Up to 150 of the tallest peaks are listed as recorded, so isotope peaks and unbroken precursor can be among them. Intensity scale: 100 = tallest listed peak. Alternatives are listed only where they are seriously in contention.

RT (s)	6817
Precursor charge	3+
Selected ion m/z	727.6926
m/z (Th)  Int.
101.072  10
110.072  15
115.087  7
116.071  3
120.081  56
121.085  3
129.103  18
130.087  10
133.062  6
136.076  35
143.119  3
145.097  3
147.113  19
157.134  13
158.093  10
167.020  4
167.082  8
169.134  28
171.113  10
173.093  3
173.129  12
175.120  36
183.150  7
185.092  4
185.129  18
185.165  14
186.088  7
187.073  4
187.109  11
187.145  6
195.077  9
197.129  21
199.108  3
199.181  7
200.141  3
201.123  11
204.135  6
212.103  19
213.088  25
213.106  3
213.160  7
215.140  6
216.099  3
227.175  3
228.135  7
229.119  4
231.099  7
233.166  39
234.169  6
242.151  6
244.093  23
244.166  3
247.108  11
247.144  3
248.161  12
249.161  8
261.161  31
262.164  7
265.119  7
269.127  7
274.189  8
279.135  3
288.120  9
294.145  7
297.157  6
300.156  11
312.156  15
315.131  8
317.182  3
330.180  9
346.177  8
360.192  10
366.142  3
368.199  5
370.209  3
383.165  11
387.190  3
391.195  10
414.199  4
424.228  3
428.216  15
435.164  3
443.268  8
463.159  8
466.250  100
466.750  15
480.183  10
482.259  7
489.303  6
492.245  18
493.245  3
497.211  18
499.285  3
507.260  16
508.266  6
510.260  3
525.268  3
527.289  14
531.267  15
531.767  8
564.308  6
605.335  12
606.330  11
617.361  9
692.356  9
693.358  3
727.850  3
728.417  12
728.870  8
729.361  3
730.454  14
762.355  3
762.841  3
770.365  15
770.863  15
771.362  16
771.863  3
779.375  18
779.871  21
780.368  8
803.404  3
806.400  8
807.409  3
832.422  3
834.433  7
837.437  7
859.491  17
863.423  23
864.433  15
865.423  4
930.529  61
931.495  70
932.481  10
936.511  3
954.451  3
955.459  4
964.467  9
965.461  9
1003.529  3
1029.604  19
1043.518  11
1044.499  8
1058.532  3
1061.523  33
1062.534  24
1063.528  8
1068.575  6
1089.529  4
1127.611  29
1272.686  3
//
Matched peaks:
m/z 120.081: immonium F
m/z 121.085: immonium F iso1
m/z 136.076: immonium Y
m/z 158.093: y1-NH3+
m/z 175.120: y1+
m/z 233.166: a2+
m/z 234.169: a2+ iso1
m/z 261.161: b2+
m/z 262.164: b2+ iso1
m/z 269.127: int PNG
m/z 391.195: y3+
m/z 424.228: b3+
m/z 492.245: y4+
m/z 493.245: y4+ iso1
m/z 497.211: int PNGNN
m/z 507.260: b4-H2O+
m/z 508.266: b4-H2O+ iso1
m/z 525.268: b4+
m/z 531.267: y10++
m/z 531.767: y10++ iso1
m/z 605.335: y5+
m/z 606.330: b5-H2O+
m/z 692.356: y6+
m/z 693.358: y6+ iso1
m/z 770.365: y15-H2O++
m/z 770.863: y15-H2O++ iso1
m/z 771.362: y15-H2O++ iso2
m/z 771.863: y15-H2O++ iso3
m/z 779.375: y15++
m/z 779.871: y15++ iso1
m/z 780.368: y15++ iso2
m/z 806.400: y7+
m/z 807.409: y7+ iso1
m/z 863.423: y8+
m/z 864.433: y8+ iso1
m/z 964.467: y9+
m/z 1043.518: y10-H2O+
m/z 1044.499: y10-NH3+
m/z 1061.523: y10+
m/z 1062.534: y10+ iso1
m/z 1063.528: y10+ iso2
What it could be:
  FLYTVPNGNNPTGNSLTSER	near certain, 99%
Theoretical neutral mass: 2180.0498 Da
Precursor mass error: +2.8 ppm
Matched intensity: 35%
Observed mass: 2180.056 Da
Order taken from the database: F1-L2, P6-N10, S18-E19

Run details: This one is from Homo sapiens. Sample details: method: Q Exactive, LC-MS/MS. Protease used: trypsin. Fragmented using HCD.